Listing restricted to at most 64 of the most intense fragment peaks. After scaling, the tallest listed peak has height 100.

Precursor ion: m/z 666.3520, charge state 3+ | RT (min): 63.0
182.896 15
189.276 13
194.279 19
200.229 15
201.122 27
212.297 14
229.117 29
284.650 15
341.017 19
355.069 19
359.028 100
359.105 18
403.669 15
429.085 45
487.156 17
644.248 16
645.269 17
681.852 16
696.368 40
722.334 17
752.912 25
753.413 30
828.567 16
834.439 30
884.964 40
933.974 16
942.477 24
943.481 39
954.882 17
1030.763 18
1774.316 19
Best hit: IDTYLDRGPEMLSFVLK
Confidence: 90%
Elemental formula: C91H145N21O27S
Theoretical neutral mass: 1996.0339 Da
Error: +0.1 ppm
Bond coverage: 5 of 16
Source protein: 3-oxosteroid 1-dehydrogenase (ksdD, A0R4S9)
Species: Mycolicibacterium smegmatis
Measured neutral mass: 1996.034 Da
Labelled peaks: y15^2 (884.964), y12^2 (696.368), y14^2 (834.439), y13^2+i (753.413), b2 (229.117), a2 (201.122), y13^2 (752.912), y16^2 (942.477)

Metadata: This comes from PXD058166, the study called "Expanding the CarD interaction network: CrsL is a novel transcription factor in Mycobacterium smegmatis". Source species: Mycolicibacterium smegmatis. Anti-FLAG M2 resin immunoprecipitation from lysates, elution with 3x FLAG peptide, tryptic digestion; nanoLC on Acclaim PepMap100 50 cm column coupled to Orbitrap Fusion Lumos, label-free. Recorded for this sample: material: cells; genotype: CarD-FLAG; treatment: anhydrotetracycline induction; dose: 1 ng/mL anhydrotetracycline; time: stationary phase (24 h); medium: Middlebrook 7H9 with 0.2% glycerol and 0.05% Tween 80; extract: anti-FLAG immunoprecipitation eluate. Proteins were cut into peptides with trypsin. Instrument used: Orbitrap Fusion Lumos. Fragmentation used: HCD.